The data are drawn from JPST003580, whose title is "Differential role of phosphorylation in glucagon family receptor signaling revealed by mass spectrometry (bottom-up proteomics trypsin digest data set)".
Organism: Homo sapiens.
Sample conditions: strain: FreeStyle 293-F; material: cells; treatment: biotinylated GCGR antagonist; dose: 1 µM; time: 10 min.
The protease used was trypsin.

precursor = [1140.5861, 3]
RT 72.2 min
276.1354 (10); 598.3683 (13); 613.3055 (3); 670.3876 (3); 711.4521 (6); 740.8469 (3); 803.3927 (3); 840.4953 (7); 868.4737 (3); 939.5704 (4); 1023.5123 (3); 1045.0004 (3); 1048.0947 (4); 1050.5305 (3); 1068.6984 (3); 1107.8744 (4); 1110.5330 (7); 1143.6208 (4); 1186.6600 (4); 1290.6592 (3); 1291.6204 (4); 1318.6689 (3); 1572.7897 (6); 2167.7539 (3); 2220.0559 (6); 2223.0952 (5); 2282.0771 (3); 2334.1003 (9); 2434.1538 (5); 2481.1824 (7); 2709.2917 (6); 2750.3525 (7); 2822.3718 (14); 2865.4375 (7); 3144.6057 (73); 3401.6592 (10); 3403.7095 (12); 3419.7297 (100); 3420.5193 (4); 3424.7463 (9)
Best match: FQPALLDLSTVEDHNTQYFNFVELPAAALR
Match probability: 0.90
Theoretical neutral mass: 3418.7198 Da | Error: +4.9 ppm | Intensity explained: 73% | Cleavages seen: 8 of 29 | Source protein: Protein O-linked-mannose beta-1,4-N-acetylglucosaminyltransferase 2 (POMGNT2, Q8NAT1) | Precursor neutral mass: 3418.736 Da
Ions assigned:
prec	3419.7297
y28	3144.6057
b24	2822.3718
y6	598.3683
b2	276.1354
b20	2334.1003
y24	2750.3525
y8	840.4953
b21	2481.1824
b19^2	1110.5330
b19	2220.0559
b23	2709.2917
y28^2	1572.7897
y7	711.4521
y9	939.5704
y18-NH3^2	1045.0004
b6	670.3876